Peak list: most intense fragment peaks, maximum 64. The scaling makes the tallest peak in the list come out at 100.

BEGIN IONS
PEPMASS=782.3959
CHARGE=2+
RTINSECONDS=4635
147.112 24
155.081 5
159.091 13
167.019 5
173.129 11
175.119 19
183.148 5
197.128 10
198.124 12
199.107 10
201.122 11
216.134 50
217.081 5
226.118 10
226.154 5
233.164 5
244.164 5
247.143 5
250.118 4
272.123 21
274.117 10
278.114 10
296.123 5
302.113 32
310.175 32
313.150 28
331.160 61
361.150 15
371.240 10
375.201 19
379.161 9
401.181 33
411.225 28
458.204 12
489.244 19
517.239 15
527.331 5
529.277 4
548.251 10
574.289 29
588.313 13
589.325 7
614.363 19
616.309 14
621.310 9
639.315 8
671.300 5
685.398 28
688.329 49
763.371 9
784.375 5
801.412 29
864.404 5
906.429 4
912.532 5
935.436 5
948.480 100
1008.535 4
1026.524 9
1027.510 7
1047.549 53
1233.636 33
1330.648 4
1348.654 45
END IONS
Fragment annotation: 147.11 [y1]; 310.18 [y2]; 411.23 [y3]; 574.29 [y4]; 688.33 [y5]; 801.41 [y6]; 948.48 [y7]; 1047.55 [y8]; 1233.64 [y9]; 1348.65 [y10]; 216.13 [b2]; 331.16 [b3]; 517.24 [b4]; 616.31 [b5]; 763.37 [b6]; 671.30 [y5-17]; 1330.65 [y10-18]; 198.12 [b2-18]; 199.11 [b2-17]; 313.15 [b3-18]; 489.24 [a4]; 588.31 [a5]; 247.14 [internal VF]; 250.12 [internal NY-28]; 274.12 [internal DW-28]; 278.11 [internal NY]; 302.11 [internal DW]; 361.15 [internal NYT-18]; 375.20 [internal FIN]; 379.16 [internal NYT]; 401.18 [internal DWV]; 529.28 [internal KDWV]; 548.25 [internal DWVF]; 159.09 [Imm-W]
Peptide call: SKDWVFINYTYK
Probability: 50%
Runners-up: SKDWVFLNYTYK 50%
Observed mass: 1562.777 Da

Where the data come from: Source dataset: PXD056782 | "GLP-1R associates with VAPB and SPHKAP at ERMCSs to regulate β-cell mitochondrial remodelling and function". Sample source (organism): Rattus norvegicus. Sample details: material: beta cell line (insulinoma cells); extract: anti-FLAG co-immunoprecipitate, on-bead tryptic digest. The protease used was trypsin. Acquisition details: instrument Q Exactive, fragmentation HCD.